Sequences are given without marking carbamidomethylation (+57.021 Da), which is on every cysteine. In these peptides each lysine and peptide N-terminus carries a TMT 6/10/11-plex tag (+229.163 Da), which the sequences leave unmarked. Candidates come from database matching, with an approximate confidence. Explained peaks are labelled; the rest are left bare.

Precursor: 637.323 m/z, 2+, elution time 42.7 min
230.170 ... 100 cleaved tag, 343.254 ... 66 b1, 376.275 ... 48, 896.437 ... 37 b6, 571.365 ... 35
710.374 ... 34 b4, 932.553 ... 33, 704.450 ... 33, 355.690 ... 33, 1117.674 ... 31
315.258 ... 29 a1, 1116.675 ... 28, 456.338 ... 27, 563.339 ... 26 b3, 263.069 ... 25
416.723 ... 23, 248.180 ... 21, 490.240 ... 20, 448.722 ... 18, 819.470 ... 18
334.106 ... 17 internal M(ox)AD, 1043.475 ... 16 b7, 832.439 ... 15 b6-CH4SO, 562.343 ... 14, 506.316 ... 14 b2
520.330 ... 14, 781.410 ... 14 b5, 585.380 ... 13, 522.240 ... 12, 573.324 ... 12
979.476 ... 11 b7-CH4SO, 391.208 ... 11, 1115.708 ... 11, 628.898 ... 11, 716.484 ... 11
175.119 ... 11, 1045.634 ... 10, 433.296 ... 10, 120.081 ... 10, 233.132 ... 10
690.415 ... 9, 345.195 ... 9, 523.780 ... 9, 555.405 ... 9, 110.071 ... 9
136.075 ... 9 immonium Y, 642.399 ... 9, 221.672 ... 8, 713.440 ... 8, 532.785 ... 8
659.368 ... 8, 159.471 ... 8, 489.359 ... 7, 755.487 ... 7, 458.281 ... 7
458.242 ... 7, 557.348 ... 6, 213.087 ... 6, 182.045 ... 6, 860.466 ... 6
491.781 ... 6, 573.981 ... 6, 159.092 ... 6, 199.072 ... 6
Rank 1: LYGM(ox)ADM(ox)LV
Posterior probability: 99%
Not ruled out: none
Monoisotopic mass: 1272.6297 Da
Intensity explained: 35%
Taxon: Oceanidesulfovibrio marinus
Probably co-isolated: IIDALSGK (2+), giving 376.275 [y1]; 433.296 [y2]; 456.338 [b2]; 520.330 [y3]; 571.365 [b3]; 642.399 [b4]; 704.450 [y5]; 755.487 [b5]

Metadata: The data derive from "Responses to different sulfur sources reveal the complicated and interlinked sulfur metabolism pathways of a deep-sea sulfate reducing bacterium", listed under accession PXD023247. Material from Oceanidesulfovibrio marinus was analysed. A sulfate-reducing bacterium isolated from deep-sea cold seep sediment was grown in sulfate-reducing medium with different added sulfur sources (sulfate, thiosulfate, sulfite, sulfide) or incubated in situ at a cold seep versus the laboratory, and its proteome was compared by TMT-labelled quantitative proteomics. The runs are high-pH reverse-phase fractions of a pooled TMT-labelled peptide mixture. The sample: run type: fraction series; strain: CS1; material: cells. Protein digestion was performed with trypsin. Spectra were acquired by HCD fragmentation; the instrument was Q Exactive Plus.